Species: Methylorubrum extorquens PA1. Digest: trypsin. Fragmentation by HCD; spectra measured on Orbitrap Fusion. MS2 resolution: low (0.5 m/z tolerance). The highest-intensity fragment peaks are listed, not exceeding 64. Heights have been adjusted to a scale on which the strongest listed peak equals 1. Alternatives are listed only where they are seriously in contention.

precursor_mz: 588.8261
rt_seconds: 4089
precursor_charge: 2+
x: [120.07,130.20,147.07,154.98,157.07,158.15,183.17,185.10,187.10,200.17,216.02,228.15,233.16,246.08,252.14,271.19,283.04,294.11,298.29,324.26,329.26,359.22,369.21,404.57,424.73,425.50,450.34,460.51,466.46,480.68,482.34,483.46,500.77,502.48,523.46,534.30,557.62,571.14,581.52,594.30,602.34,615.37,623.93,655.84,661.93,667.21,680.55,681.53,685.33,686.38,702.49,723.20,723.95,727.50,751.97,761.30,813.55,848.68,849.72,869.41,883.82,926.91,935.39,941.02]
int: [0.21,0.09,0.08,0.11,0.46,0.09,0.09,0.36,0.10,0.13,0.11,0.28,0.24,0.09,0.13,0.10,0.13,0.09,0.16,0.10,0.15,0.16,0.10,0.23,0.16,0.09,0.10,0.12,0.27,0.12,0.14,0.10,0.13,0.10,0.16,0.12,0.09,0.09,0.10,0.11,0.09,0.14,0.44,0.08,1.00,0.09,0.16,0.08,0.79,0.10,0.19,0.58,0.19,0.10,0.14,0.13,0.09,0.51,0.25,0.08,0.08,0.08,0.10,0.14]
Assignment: LNTPAVVGMFK
Chance of being right: 0.99
Other possibilities: none
PTMs: none
Monoisotopic mass: 1175.6373 Da
Intensity explained: 21%
Order not shown by the fragments: L1-N2, P4-A5, G8-M9
Identified fragments: imm F = 120.07, y1-NH3 = 130.20, y1 = 147.07, a2 = 200.17, b2 = 228.15, y2 = 294.11, b3 = 329.26, y4 = 482.34, y5 = 581.52, y6 = 680.55, y6 M+1 = 681.53, y8 = 848.68, y8 M+1 = 849.72, b9 = 883.82